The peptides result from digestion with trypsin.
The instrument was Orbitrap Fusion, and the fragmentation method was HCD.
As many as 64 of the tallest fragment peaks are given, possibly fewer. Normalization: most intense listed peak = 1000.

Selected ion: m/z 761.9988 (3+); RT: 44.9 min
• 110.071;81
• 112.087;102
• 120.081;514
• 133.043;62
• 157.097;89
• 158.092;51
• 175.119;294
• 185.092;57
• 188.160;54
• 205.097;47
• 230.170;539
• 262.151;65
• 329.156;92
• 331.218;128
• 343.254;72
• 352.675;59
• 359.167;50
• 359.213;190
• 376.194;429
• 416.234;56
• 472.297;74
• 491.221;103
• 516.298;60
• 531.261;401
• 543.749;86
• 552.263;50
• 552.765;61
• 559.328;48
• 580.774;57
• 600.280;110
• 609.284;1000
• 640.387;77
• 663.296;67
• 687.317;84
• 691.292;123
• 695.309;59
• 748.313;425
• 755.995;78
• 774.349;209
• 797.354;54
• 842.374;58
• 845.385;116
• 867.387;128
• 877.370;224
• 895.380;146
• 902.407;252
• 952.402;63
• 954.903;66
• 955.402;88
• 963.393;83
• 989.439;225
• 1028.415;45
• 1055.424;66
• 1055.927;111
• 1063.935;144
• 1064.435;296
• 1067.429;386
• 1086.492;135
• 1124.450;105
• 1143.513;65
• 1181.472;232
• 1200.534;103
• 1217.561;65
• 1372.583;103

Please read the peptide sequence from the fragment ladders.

For the precursor at m/z 761.9988 in charge state 3+, the neutral mass is 2282.975 Da.

The y ladder begins at 19.018 (water plus a proton) and is read from the C-terminus:
y1 175.119: +156.101 = R
y2 262.151: +87.032 = S
y3 376.194: +114.043 = N
y4 491.221: +115.027 = D
y(n) 1217.561: +726.340 = an open gap
Subtract the last y ion from the whole peptide (MH+): 1066.42 = an open gap

b-ion ladder, read starting at the N-terminus, from a single proton (1.007):
b1 359.213: +358.206 = E with the terminal +229.16
b2 416.234: +57.021 = G
b3 531.261: +115.027 = D
b4 691.292: +160.031 = C(+57.02)
b5 748.313: +57.021 = G
b6 895.380: +147.067 = F
b7 952.402: +57.022 = G
b8 1067.429: +115.027 = D
b9 1124.450: +57.021 = G
b10 1181.472: +57.022 = G

From b 1181.472, y 491.221 and the neutral mass: 612.30 = an open gap

These singly charged ions give only part of the sequence: [TMT6plex]-EGDC[Carbamidomethyl]GFGDGG[gap 612.30]DNSR.

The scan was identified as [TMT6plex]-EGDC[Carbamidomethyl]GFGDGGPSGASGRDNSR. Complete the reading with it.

Gap 612.30 -> PSGASGR (612.298)
The peptide's calculated mass is 2282.977 Da.

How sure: near certain, 99%
Assigned peaks: 112.09 is imm R-NH3 | 120.08 is imm F | 133.04 is imm C(cam) | 157.10 is int. PS-CO | 158.09 is y1-NH3 | 175.12 is y1 | 185.09 is int. PS | 205.10 is int. GF | 230.17 is cleaved tag | 262.15 is y2 | 329.16 is int. GRD | 331.22 is a1 | 352.68 is y6²⁺ | 359.17 is y3-NH3 | 359.21 is b1 | 376.19 is y3 | 416.23 is b2 | 491.22 is y4 | 531.26 is b3 | 543.75 is y11-NH3²⁺ | 552.26 is y11²⁺ | 552.77 is y11²⁺ M+1 | 580.77 is y12²⁺ | 600.28 is y13-H2O²⁺ | 609.28 is y13²⁺ | 663.30 is a4 | 687.32 is y6-NH3 | 691.29 is b4 | 695.31 is y15²⁺ | 748.31 is b5 | 756.00 is prec-H2O³⁺ | 774.35 is y7-NH3 | 797.35 is y17²⁺ | 845.39 is y8-NH3 | 867.39 is a6 | 877.37 is y18²⁺ | 895.38 is b6 | 902.41 is y9-NH3 | 952.40 is b7 | 954.90 is b18²⁺ | 955.40 is b18²⁺ M+1 | 963.39 is y20²⁺ | 989.44 is y10-NH3 | 1067.43 is b8 | 1086.49 is y11-NH3 | 1124.45 is b9 | 1143.51 is y12-NH3 | 1181.47 is b10 | 1200.53 is y13-NH3 | 1217.56 is y13 | 1372.58 is y15-NH3